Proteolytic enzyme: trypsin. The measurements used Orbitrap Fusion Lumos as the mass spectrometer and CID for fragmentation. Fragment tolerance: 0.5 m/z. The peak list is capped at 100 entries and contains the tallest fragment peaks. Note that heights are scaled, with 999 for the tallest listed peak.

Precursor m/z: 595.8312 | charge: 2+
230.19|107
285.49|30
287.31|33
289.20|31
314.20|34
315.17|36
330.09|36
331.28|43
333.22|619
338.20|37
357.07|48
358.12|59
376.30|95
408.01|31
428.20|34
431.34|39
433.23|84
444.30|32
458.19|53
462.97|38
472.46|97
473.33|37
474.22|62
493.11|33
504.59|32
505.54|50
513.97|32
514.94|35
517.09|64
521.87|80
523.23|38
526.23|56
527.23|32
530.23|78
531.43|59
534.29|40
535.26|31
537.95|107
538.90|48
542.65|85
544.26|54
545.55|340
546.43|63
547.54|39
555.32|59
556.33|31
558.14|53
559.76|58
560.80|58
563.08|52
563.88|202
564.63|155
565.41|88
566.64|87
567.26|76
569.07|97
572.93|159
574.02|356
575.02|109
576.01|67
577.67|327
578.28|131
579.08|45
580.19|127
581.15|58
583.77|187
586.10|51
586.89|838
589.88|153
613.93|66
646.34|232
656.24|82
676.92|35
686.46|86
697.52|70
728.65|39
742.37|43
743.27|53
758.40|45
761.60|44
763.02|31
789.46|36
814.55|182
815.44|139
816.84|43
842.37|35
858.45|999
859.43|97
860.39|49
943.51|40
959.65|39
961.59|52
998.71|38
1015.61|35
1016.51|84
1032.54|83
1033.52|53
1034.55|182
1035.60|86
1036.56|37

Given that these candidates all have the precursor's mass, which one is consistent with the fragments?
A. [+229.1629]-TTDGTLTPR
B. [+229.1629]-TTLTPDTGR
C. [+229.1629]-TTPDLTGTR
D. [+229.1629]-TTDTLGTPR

B, i.e. [+229.1629]-TTLTPDTGR.

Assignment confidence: 98%
Annotation: 333.22 [y3], 331.28 [b1], 858.45 [b6], 959.65 [b7], 1016.51 [b8], 742.37 [y7-17], 545.55 [b3 or y5], 646.34 [y6 or b4], 586.89 [p-18(2+)], 859.43 [b6+i]